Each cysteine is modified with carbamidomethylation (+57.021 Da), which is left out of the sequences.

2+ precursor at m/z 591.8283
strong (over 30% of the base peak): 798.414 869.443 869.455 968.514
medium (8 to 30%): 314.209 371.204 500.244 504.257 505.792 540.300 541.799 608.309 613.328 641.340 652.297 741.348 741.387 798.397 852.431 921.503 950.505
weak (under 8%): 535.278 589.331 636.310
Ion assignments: {"314.209": "b3", "371.204": "y3", "500.244": "y4", "613.328": "y5", "741.387": "y6", "798.414": "y7", "852.431": "y8-NH3", "869.443": "y8", "950.505": "y9-H2O", "968.514": "y9"}
Proposed sequence: TLVAGQLEHSK [99%]
Chemical formula: C51H87N15O17 | Explained intensity: 62% | Order taken from the database: T1-L2, H9-K11

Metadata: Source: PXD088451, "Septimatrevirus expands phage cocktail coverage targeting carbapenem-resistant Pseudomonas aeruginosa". For digestion, trypsin was used. Analysis was carried out on timsTOF HT.